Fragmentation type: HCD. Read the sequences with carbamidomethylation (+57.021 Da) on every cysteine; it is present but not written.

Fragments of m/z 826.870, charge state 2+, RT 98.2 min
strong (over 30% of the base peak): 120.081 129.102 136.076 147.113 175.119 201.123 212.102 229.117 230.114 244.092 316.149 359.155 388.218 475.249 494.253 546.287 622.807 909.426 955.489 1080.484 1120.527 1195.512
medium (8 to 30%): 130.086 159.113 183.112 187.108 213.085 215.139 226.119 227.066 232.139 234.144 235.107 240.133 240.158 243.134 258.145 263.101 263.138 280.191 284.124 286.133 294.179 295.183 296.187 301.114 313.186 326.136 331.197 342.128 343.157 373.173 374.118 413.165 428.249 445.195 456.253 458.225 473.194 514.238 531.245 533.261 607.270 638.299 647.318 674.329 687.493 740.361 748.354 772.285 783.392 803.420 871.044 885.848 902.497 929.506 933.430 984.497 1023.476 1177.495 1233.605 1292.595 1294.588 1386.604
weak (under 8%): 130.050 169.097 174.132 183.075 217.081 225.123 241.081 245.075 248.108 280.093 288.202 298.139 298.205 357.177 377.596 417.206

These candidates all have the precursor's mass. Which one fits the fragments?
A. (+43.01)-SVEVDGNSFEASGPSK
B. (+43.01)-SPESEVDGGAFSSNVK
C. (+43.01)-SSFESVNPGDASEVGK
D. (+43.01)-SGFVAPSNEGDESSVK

It's A: (+43.01)-SVEVDGNSFEASGPSK. b and y ions that find a matching peak: 14 for A, 1 for B, 1 for C and 1 for D.

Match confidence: 0.99
Peak annotations:
y1	147.11
y2	234.14
y3	331.20
y4	388.22
y5	475.25
y6	546.29
y9	909.43
y10	1023.48
y11	1080.48
y12	1195.51
y13	1294.59
b2	230.11
b3	359.16
b4	458.23
y1-H2O	129.10
y1-NH3	130.09
y3-H2O	313.19
y12-H2O	1177.50
b2-H2O	212.10
imm F	120.08